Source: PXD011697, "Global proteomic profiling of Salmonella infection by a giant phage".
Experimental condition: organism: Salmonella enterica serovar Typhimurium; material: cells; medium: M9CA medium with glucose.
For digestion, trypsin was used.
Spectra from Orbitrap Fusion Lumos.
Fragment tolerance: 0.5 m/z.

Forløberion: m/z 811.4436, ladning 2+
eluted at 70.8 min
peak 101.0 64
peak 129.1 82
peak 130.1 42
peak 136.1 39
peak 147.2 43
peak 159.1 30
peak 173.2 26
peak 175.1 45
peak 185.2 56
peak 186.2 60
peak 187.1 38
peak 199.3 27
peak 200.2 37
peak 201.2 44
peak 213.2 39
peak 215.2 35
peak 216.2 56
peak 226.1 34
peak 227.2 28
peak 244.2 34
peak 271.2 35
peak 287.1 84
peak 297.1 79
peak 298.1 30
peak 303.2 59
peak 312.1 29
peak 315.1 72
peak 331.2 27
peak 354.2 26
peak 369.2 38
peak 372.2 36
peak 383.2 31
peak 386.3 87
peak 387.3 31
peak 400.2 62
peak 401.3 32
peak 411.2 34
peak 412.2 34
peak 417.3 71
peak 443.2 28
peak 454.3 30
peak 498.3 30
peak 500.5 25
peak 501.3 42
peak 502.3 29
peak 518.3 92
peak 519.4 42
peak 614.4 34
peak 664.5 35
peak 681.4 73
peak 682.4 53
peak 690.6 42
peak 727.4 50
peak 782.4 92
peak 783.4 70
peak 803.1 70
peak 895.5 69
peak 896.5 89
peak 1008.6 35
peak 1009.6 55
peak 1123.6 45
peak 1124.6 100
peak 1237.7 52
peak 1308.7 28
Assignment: VSQALDILTYTNK[Formyl]K
Confidence: good, 90%
Mods: formylation on K13; Formula: C72H120N18O24; Calculated monoisotopic mass: 1620.8723 Da; Error: +0.2 ppm; Matched intensity: 41%; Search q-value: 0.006; Residues whose order the peaks leave open: V1-Q3
Assigned peaks:
y1-H2O+	129.1
Imm-Y	136.1
y1+	147.2
a2+	159.1
a3+	287.1
b3-H2O+	297.1
y2+	303.2
b3+	315.1
b4-NH3+	369.2
b4+	386.3
b4+ isotope	387.3
y3+	417.3
y4+	518.3
y4+ isotope	519.4
b6+	614.4
y5+	681.4
b7+	727.4
y6+	782.4
y7+	895.5
y8+	1008.6
y9+	1123.6